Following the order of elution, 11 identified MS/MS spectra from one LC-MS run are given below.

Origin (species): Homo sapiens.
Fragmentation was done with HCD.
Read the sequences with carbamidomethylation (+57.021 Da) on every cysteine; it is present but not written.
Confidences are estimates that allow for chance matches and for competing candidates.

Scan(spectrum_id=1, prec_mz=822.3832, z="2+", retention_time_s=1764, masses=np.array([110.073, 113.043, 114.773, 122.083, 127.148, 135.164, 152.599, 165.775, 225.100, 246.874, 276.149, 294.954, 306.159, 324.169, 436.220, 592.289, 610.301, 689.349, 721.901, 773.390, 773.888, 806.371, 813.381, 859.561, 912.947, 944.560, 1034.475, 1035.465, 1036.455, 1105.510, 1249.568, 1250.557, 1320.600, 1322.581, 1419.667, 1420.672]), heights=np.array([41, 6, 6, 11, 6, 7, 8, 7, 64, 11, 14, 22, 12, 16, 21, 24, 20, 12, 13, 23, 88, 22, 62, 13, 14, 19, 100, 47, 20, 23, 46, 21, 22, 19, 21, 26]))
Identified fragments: 436.220 y(4), 806.371 y(8), 1034.475 y(10) +PM, 1105.510 y(11) +A, 1249.568 y(13) +GS, 1320.600 y(14) +A, 1419.667 y(15) +V, 225.100 b(2) +HS, 324.169 b(3) +V, 610.301 b(7), 306.159 b(3)-H2O, 592.289 b(7)-H2O, 689.349 b(8)-H2O, 813.381 precursor-H2O^2, 110.073 immonium H, 1420.672 y(15) M+1
Best match: HSVAGSAPMPGTDSSSR - very likely
Molecular formula: C65H106N22O26S; Share of listed intensity explained: 58%; Order not fixed by the main ion series: H1-S2, G5-S6, P8-M9, P10-D13, S14-R17

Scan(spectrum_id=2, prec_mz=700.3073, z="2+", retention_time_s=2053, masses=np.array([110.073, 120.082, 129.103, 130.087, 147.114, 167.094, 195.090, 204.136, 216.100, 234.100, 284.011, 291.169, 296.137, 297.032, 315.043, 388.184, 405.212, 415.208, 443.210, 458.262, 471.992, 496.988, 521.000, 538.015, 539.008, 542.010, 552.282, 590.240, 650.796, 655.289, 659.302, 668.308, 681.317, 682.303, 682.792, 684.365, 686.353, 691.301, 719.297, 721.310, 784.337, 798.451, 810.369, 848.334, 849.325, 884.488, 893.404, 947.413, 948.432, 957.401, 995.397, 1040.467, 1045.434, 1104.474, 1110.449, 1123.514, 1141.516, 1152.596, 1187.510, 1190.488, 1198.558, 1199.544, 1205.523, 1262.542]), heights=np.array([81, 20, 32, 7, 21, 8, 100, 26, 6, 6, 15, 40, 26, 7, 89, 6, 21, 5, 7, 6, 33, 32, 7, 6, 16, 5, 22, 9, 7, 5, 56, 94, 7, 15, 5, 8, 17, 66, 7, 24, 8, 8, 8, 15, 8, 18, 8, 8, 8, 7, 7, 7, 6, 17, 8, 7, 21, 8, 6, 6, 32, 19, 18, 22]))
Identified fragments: 147.114 y(1) +K, 204.136 y(2) +G, 291.169 y(3) +S, 405.212 y(4) +N, 552.282 y(5) +F, 681.317 y(6) +E, 810.369 y(7) +E, 957.401 y(8) +M[Oxidation], 1104.474 y(9) +F, 1205.523 y(10) +T, 1262.542 y(11) +G, 195.090 b(2) +HG, 296.137 b(3) +T, 443.210 b(4) +F, 590.240 b(5) +M[Oxidation], 719.297 b(6) +E, 848.334 b(7) +E, 995.397 b(8) +F, 129.103 y(1)-H2O, 130.087 y(1)-NH3, 388.184 y(4)-NH3, 893.404 y(8)-CH4SO, 1187.510 y(10)-H2O, 655.289 b(6)-CH4SO, 784.337 b(7)-CH4SO, 167.094 a(2), 668.308 precursor-CH4SO^2, 691.301 precursor-H2O^2, 110.073 immonium H, 120.082 immonium F
Best match: HGTFM[Oxidation]EEFNSGK - near certain
Molecular formula: C60H86N16O21S; Share of listed intensity explained: 58%; Order not fixed by the main ion series: none

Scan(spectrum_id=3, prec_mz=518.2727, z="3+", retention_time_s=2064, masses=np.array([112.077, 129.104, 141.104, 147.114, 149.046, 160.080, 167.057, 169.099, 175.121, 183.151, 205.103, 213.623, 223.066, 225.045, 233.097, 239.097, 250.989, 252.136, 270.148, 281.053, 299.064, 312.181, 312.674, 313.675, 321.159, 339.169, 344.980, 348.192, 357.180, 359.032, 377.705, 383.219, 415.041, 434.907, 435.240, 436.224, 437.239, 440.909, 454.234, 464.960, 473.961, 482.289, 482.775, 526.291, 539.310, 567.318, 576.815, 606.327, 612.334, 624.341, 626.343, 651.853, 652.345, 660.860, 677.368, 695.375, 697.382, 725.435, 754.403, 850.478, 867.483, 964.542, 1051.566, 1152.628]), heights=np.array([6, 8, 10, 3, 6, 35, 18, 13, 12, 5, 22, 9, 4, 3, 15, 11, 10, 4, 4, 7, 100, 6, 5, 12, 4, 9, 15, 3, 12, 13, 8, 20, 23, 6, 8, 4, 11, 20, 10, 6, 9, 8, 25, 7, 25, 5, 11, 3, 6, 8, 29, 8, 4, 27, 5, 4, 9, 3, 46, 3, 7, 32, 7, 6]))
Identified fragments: 175.121 y(1) +R, 312.181 y(2) +H, 383.219 y(3) +A, 482.289 y(4) +V, 539.310 y(5) +G, 626.343 y(6) +S, 313.675 y(6)^2, 697.382 y(7) +A, 754.403 y(8) +G, 377.705 y(8)^2, 867.483 y(9) +I, 964.542 y(10) +P, 482.775 y(10)^2, 1051.566 y(11) +S, 526.291 y(11)^2, 1152.628 y(12) +T, 576.815 y(12)^2, 612.334 y(13)^2 +A, 660.860 y(14)^2 +P, 440.909 y(14)^3, 233.097 b(2) +MT, 651.853 y(14)-H2O^2, 652.345 y(14)-NH3^2, 205.103 a(2), 141.104 int(PA-CO), 169.099 int(PA), 252.136 int(TPA-H2O), 270.148 int(TPA), 357.180 int(PATS), 454.234 int(PATSP), 567.318 int(PATSPI)
Best match: MTPATSPIGASGVAHR - near certain
Molecular formula: C65H109N21O21S; Share of listed intensity explained: 54%; Order not fixed by the main ion series: M1-T2

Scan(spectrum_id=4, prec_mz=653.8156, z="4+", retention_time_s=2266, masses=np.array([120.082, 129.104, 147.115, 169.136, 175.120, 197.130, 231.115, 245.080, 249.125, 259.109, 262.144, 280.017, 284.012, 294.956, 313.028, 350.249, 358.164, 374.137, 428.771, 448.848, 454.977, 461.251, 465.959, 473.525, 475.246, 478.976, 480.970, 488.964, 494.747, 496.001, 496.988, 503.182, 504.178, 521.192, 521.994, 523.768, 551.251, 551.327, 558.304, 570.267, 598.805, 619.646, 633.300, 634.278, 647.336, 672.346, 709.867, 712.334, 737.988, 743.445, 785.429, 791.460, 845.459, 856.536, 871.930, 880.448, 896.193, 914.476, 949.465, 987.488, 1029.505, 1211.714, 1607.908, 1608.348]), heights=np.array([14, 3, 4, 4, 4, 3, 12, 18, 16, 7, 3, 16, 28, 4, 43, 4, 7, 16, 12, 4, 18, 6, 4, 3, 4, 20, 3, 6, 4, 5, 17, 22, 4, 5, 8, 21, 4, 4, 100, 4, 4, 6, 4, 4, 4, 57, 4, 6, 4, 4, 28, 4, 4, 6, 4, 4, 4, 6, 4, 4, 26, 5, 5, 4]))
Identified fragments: 175.120 y(1) +R, 461.251 y(4) +SAQ, 558.304 y(5) +P, 672.346 y(6) +N, 785.429 y(7) +L, 914.476 y(8) +E, 1029.505 y(9) +D, 245.080 b(2) +DE, 358.164 int(DEL), 521.192 int(EFDE), 120.082 immonium F
Best match: DEDVTSKAFTGREFDELNPSAQR - very likely
Molecular formula: C110H170N32O42; Share of listed intensity explained: 39%; Order not fixed by the main ion series: D1-E2, D3-F14, S20-Q22

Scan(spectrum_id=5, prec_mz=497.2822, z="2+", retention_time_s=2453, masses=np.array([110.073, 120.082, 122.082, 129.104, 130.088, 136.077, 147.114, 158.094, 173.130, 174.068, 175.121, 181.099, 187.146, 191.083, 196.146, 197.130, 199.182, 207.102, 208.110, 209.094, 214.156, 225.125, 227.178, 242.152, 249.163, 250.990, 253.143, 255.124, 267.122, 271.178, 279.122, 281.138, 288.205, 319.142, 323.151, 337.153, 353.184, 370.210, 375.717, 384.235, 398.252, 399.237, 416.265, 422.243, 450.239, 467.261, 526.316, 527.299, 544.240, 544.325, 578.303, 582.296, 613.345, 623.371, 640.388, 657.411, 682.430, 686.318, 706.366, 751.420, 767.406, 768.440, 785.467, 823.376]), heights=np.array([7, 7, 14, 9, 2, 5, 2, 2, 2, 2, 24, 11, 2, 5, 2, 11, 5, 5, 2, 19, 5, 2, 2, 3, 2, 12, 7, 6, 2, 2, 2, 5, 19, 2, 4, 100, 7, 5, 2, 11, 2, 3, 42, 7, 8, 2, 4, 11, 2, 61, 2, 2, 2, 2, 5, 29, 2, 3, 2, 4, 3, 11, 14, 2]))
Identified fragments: 175.121 y(1) +R, 288.205 y(2) +L, 416.265 y(3) +Q, 544.325 y(4) +Q, 657.411 y(5) +L, 785.467 y(6) +Q, 209.094 b(2) +[Gln->pyro-Glu]-QP, 337.153 b(3) +Q, 450.239 b(4) +L, 578.303 b(5) +Q, 158.094 y(1)-NH3, 271.178 y(2)-NH3, 398.252 y(3)-H2O, 399.237 y(3)-NH3, 526.316 y(4)-H2O, 527.299 y(4)-NH3, 640.388 y(5)-NH3, 768.440 y(6)-NH3, 191.083 b(2)-H2O, 319.142 b(3)-H2O, 181.099 a(2), 422.243 a(4), 214.156 int(QL-CO), 242.152 int(QL), 370.210 int(QLQ)
Best match: [Gln->pyro-Glu]-QPQLQQLR - near certain
Molecular formula: C43H72N14O13; Share of listed intensity explained: 71%; Order not fixed by the main ion series: Q1-P2

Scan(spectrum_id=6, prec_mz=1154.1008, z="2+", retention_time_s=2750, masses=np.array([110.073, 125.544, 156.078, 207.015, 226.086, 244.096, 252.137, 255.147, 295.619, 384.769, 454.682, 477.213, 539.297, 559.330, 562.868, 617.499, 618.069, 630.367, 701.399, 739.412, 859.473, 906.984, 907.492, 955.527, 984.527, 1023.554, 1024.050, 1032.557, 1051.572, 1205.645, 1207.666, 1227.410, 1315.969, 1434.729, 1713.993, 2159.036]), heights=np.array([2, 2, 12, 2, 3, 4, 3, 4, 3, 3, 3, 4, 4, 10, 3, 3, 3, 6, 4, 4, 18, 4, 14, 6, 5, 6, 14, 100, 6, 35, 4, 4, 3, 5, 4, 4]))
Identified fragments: 156.078 y(1) +H, 255.147 y(2) +V, 539.297 y(5) +GLN, 739.412 y(7) +SL, 1051.572 y(10) +PSQ, 1205.645 y(12) +PG, 1434.729 y(15) +ASA, 906.984 y(19)^2, 1032.557 y(22)^2 +PPG, 244.096 b(2) +EN, 1023.554 y(22)-H2O^2, 1024.050 y(22)-NH3^2, 226.086 b(2)-H2O, 477.213 b(5)-H2O, 252.137 int(PPG), 559.330 int(PPGPPI), 110.073 immonium H
Best match: ENPPGPPIAASAPGPSQSLGLNVH - very likely
Molecular formula: C101H159N29O33; Share of listed intensity explained: 70%; Order not fixed by the main ion series: E1-N2, P3-G5, P6-A9, A10-A12, P13-G14, P15-Q17, S18-L19, G20-N22

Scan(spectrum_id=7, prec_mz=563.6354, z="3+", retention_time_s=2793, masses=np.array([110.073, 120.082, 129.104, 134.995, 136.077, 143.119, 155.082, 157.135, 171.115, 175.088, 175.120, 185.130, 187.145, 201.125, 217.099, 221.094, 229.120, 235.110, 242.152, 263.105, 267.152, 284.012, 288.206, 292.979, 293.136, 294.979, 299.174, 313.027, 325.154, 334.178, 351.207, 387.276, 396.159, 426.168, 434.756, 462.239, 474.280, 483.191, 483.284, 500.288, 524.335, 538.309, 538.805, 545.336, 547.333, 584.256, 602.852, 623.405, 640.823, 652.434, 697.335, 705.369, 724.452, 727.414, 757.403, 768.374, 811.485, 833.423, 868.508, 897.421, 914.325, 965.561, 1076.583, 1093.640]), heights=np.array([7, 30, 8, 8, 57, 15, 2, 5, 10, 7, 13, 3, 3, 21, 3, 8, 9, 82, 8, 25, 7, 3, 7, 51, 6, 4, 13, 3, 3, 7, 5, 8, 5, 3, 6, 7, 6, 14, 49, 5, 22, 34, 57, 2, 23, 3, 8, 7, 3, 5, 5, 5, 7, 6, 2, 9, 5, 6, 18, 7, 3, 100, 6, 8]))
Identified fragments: 175.120 y(1) +R, 288.206 y(2) +L, 387.276 y(3) +V, 524.335 y(4) +H, 623.405 y(5) +V, 724.452 y(6) +T, 811.485 y(7) +S, 868.508 y(8) +G, 434.756 y(8)^2, 965.561 y(9) +P, 483.284 y(9)^2, 263.105 b(2) +DF, 426.168 b(3) +Y, 483.191 b(4) +G, 474.280 y(9)-H2O^2, 538.309 y(10)-H2O^2, 538.805 y(10)-NH3^2, 235.110 a(2), 143.119 int(GI-CO), 155.082 int(PG), 171.115 int(GI), 201.125 int(TV), 221.094 int(YG), 242.152 int(IQ), 299.174 int(GIQ), 334.178 int(YGI), 462.239 int(YGIQ), 110.073 immonium H, 120.082 immonium F, 136.077 immonium Y
Best match: DFYGIQPGSTVHVLR - near certain
Molecular formula: C77H117N21O22; Share of listed intensity explained: 73%; Order not fixed by the main ion series: D1-F2, I5-Q6

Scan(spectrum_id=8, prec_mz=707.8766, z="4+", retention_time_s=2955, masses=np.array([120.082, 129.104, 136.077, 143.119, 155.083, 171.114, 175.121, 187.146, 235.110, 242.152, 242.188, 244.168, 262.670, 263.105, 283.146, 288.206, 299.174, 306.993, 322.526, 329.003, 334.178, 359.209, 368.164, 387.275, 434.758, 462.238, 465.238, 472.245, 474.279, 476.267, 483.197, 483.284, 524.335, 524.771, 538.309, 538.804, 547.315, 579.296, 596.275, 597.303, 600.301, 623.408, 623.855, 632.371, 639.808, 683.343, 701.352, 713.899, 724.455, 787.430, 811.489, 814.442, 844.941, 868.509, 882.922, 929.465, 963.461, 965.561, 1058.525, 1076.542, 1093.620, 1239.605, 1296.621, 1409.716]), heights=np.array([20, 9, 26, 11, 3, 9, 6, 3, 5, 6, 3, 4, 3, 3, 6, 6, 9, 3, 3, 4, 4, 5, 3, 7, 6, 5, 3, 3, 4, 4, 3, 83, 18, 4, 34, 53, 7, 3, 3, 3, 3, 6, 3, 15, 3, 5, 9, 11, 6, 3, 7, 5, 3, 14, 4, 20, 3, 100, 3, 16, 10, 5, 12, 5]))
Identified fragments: 175.121 y(1) +R, 288.206 y(2) +L, 387.275 y(3) +V, 524.335 y(4) +H, 262.670 y(4)^2, 623.408 y(5) +V, 724.455 y(6) +T, 242.152 y(6)^3, 811.489 y(7) +S, 868.509 y(8) +G, 434.758 y(8)^2, 965.561 y(9) +P, 483.284 y(9)^2, 322.526 y(9)^3, 1093.620 y(10) +Q, 547.315 y(10)^2, 632.371 y(12)^2 +GI, 713.899 y(13)^2 +Y, 476.267 y(13)^3, 787.430 y(14)^2 +F, 844.941 y(15)^2 +D, 474.279 y(9)-H2O^2, 538.309 y(10)-H2O^2, 538.804 y(10)-NH3^2, 623.855 y(12)-NH3^2, 143.119 int(GI-CO), 155.083 int(PG), 171.114 int(GI), 235.110 int(DF-CO), 242.188 int(KL), 263.105 int(DF), 299.174 int(GIQ), 334.178 int(YGI), 368.164 int(FYG), 462.238 int(YGIQ), 472.245 int(LKDD), 579.296 int(PGSTVH), 120.082 immonium F, 136.077 immonium Y
Best match: [Acetyl]-RKLKDDQTLDFYGIQPGSTVHVLR - very likely
Molecular formula: C126H202N36O38; Share of listed intensity explained: 78%; Order not fixed by the main ion series: R1-L9, G13-I14

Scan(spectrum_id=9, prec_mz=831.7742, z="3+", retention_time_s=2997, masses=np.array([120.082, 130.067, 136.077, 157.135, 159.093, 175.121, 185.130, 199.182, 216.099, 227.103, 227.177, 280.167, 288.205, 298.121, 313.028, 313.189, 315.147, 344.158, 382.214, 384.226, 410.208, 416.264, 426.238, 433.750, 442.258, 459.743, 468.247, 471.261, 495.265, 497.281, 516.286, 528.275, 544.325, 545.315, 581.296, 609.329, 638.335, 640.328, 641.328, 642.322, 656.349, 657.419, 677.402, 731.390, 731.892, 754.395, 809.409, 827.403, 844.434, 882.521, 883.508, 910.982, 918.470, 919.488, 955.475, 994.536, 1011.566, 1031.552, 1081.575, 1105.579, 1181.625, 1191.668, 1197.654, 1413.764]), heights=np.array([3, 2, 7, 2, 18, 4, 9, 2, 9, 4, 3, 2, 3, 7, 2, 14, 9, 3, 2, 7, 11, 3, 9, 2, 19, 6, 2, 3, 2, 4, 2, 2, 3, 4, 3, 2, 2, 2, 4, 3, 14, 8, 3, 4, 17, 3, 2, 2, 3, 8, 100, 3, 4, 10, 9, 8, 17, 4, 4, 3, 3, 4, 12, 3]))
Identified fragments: 175.121 y(1) +R, 288.205 y(2) +L, 416.264 y(3) +Q, 544.325 y(4) +Q, 883.508 y(7) +PQ[Deamidated]L, 442.258 y(7)^2, 1011.566 y(8) +Q, 1197.654 y(9) +W, 919.488 y(15)^2, 185.130 b(2) +AL, 313.189 b(3) +Q, 384.226 b(4) +A, 471.261 b(5) +S, 656.349 b(7) +GQ, 1081.575 b(11), 433.750 y(7)-NH3^2, 994.536 y(8)-NH3, 910.982 y(15)-NH3^2, 638.335 b(7)-H2O, 157.135 a(2), 216.099 int(QS), 227.103 int(PQ[Deamidated]), 315.147 int(QW), 344.158 int(QSQ), 426.238 int(QPSL), 468.247 int(QPQ[Deamidated]L), 641.328 int(PSLQSQ), 159.093 immonium W
Best match: ALQASGQPSLQSQWQPQ[Deamidated]LQQLR - very likely / ALQASGQPSLQSQWQPQLQ[Deamidated]QLR - long shot
The site of the modification is ambiguous.
Molecular formula: C108H173N33O35; Share of listed intensity explained: 66%; Order not fixed by the main ion series: A1-L2, G6-Q7, P8-Q11, S12-Q13, P16-L18

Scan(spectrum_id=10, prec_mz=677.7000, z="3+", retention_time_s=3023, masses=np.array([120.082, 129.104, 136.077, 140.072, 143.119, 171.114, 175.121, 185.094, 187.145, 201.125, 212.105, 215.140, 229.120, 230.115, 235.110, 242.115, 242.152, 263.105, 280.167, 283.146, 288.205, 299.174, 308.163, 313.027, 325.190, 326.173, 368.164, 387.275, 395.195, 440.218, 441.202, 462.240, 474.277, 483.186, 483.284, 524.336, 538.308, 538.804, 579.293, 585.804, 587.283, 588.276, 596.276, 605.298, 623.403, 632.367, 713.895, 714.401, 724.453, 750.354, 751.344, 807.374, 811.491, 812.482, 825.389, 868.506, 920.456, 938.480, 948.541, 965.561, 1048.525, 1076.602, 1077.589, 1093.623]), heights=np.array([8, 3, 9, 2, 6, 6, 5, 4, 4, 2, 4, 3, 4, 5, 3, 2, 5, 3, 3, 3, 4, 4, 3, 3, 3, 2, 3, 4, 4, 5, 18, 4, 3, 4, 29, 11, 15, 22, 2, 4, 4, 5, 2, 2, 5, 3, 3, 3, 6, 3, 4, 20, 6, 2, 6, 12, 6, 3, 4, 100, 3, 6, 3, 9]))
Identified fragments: 175.121 y(1) +R, 288.205 y(2) +L, 387.275 y(3) +V, 524.336 y(4) +H, 623.403 y(5) +V, 724.453 y(6) +T, 811.491 y(7) +S, 868.506 y(8) +G, 965.561 y(9) +P, 483.284 y(9)^2, 1093.623 y(10) +Q, 632.367 y(12)^2 +GI, 713.895 y(13)^2 +Y, 230.115 b(2) +QT, 605.298 b(5) +LDF, 825.389 b(7) +YG, 948.541 y(9)-NH3, 474.277 y(9)-H2O^2, 1076.602 y(10)-NH3, 538.308 y(10)-H2O^2, 538.804 y(10)-NH3^2, 212.105 b(2)-H2O, 325.190 b(3)-H2O, 326.173 b(3)-NH3, 440.218 b(4)-H2O, 441.202 b(4)-NH3, 587.283 b(5)-H2O, 588.276 b(5)-NH3, 750.354 b(6)-H2O, 807.374 b(7)-H2O, 920.456 b(8)-H2O, 1048.525 b(9)-H2O, 143.119 int(GI-CO), 171.114 int(GI), 187.145 int(TL-CO), 201.125 int(TV), 215.140 int(TL), 229.120 int(LD), 235.110 int(DF-CO), 242.115 int(PGS), 242.152 int(IQ), 263.105 int(DF), 299.174 int(GIQ), 368.164 int(FYG), 462.240 int(YGIQ), 579.293 int(PGSTVH), 120.082 immonium F, 136.077 immonium Y, 714.401 y(13)^2 M+1
Best match: QTLDFYGIQPGSTVHVLR - near certain
Molecular formula: C92H143N25O27; Share of listed intensity explained: 90%; Order not fixed by the main ion series: Q1-T2, L3-F5

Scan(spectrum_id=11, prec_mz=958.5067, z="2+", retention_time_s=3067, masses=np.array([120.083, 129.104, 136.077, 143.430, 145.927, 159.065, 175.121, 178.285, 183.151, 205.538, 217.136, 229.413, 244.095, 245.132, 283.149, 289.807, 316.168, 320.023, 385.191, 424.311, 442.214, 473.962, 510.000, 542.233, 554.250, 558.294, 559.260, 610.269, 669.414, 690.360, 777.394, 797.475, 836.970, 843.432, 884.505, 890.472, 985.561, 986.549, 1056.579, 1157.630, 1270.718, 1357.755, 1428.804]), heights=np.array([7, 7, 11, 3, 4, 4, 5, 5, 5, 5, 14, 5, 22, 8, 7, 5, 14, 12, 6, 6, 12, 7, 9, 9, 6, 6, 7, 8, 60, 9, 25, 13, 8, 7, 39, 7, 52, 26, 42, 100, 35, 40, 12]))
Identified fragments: 175.121 y(1) +R, 669.414 y(7), 797.475 y(8) +Q, 884.505 y(9) +S, 985.561 y(10) +T, 1056.579 y(11) +A, 1157.630 y(12) +T, 1270.718 y(13) +L, 1357.755 y(14) +S, 1428.804 y(15) +A, 836.970 y(17)^2 +PF, 244.095 b(2) +EN, 559.260 b(5) +PFA, 542.233 b(5)-NH3, 217.136 int(PF-CO), 245.132 int(PF), 316.168 int(PFA), 120.083 immonium F
Best match: ENPFASLTATSQPIAAAAR - near certain
Molecular formula: C83H134N24O28; Share of listed intensity explained: 70%; Order not fixed by the main ion series: E1-N2, P3-F4, P13-A18